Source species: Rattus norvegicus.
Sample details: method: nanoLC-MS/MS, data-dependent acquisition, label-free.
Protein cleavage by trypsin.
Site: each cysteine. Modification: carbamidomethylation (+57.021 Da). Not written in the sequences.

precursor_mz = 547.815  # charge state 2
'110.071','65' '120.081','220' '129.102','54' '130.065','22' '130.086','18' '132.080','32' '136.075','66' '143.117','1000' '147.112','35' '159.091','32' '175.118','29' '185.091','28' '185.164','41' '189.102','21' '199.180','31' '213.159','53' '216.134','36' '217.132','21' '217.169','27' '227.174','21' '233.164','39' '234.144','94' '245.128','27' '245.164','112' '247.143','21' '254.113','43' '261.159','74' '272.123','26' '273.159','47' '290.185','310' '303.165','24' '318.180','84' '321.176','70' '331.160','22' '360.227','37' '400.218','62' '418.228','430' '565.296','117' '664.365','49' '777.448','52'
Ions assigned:
- 147.11: y1
- 234.14: y2
- 321.18: y3
- 418.23: y4
- 565.30: y5
- 664.37: y6
- 777.45: y7
- 318.18: b3
- 129.10: y1-H2O
- 130.09: y1-NH3
- 216.13: y2-H2O
- 303.17: y3-H2O
- 400.22: y4-H2O
- 143.12: a2
- 290.19: a3
- 185.09: PS internal
- 185.16: IV-CO internal
- 213.16: IV internal
- 217.13: FP-CO internal
- 233.16: LF-CO internal
- 245.13: FP internal
- 247.14: VF internal
- 254.11: PSS-H2O internal
- 261.16: LF internal
- 272.12: PSS internal
- 360.23: FIV internal
- 120.08: Imm-F
Ranked matches:
  GLFIVFPSSK | near certain
Modified residues: none | Chemical formula: C54H83N11O13 | Calculated mass: 1093.6172 Da | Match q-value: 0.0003